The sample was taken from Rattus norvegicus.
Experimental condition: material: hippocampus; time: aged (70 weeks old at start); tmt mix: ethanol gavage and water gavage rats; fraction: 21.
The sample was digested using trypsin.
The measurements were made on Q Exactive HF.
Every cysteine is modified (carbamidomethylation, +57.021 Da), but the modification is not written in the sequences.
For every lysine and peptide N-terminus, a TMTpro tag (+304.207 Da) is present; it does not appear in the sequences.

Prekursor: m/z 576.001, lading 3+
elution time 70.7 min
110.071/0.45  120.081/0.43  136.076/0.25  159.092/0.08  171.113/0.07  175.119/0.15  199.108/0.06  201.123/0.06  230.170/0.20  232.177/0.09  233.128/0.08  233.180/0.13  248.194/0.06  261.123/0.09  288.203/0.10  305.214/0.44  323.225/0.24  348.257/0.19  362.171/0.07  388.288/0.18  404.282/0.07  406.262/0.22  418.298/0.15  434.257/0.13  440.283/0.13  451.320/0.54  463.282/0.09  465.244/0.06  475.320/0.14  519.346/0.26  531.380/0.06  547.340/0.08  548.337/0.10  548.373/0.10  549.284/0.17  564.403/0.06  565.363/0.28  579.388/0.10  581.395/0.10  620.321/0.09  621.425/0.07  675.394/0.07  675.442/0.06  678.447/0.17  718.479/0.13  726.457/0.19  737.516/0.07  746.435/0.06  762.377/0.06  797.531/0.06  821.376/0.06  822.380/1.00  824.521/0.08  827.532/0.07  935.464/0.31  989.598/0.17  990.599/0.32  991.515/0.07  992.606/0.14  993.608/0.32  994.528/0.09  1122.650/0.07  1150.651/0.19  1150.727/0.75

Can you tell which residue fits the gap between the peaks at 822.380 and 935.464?
Subtraction gives 113.084, which matches the residue mass of leucine or isoleucine (L/I) (113.084).

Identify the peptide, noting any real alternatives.
EDASDLLLNK
P(correct): 99%

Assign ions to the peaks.
b(5)	822.380
y(1)	451.320
cleaved tag	305.214
b(6)	935.464
y(2)	565.363
a(1)	406.262
y(3)	678.447
b(2)	549.284
b(1)	434.257
y(2)-NH3	548.337
b(3)	620.321

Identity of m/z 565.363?
That's y(2) at m/z 565.363, in other words the last 2 residues (NK), charge 1+.